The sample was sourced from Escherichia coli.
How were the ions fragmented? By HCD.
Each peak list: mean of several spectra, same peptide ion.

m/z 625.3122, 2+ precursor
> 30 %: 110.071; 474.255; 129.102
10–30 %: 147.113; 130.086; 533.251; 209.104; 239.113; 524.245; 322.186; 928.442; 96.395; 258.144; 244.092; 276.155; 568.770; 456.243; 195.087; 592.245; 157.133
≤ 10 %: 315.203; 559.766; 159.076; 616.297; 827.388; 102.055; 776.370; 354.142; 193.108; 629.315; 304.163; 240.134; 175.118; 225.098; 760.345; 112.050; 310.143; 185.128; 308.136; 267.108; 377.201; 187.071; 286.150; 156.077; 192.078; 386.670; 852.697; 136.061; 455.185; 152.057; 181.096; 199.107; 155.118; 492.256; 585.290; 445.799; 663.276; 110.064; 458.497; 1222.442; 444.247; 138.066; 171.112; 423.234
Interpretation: IAHTSHEPTEK, almost certain, 99%
Theoretical neutral mass: 1248.6099 Da | Residues whose order the peaks leave open: S5-E7
Peak assignments:
- 102.06: imm(E)
- 110.07: imm(H)
- 129.10: y1-H2O
- 130.09: y1-NH3
- 147.11: y1
- 157.13: a2
- 171.11: internal PT-CO
- 181.10: internal PT-H2O
- 185.13: b2
- 199.11: internal PT
- 209.10: internal AH
- 225.10: internal SH
- 239.11: internal HT
- 258.14: y2-H2O
- 267.11: internal HE
- 276.16: y2
- 322.19: b3
- 354.14: internal SHE
- 377.20: y3
- 423.23: b4
- 455.19: internal TSHE
- 456.24: y4-H2O
- 474.26: y4
- 492.26: b5-H2O
- 524.25: y9-H2O++
- 533.25: y9++
- 559.77: y10-H2O++
- 568.77: y10++
- 585.29: y5-H2O
- 629.32: b6-H2O
- 776.37: b7
- 827.39: y7
- 928.44: y8